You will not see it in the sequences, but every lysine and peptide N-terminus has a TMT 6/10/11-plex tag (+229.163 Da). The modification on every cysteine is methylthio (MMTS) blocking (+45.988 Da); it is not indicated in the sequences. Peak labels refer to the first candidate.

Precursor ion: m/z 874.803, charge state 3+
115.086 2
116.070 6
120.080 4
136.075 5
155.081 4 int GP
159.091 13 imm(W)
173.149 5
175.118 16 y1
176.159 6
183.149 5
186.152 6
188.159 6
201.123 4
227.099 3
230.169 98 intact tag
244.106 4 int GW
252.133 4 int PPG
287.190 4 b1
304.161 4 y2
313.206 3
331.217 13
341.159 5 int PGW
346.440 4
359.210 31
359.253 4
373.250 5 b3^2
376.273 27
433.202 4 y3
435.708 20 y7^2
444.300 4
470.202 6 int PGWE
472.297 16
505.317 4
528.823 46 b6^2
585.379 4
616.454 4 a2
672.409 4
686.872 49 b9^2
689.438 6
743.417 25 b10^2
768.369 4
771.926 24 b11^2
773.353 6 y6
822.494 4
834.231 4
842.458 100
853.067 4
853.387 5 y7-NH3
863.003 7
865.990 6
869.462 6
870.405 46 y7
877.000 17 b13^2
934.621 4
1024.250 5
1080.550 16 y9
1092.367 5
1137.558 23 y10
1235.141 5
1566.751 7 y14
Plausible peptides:
1. GKTPVDSNDLGPLPPGWEER (99%)
Mods: only the fixed ones
Monoisotopic mass: 2621.3855 Da
Share of listed intensity explained: 58%
Bonds covered: 11 of 19
Measured neutral mass: 2621.387 Da
Residues whose order the peaks leave open: K2-T3, P4-D6, S7-D9, P12-L13, P15-W17

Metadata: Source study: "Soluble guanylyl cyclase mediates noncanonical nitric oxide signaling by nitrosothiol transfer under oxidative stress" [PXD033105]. Organisms in this study: Mus musculus and Rattus norvegicus. The proteins were cleaved with trypsin. The mass spectrometer used for acquisition was Q Exactive HF.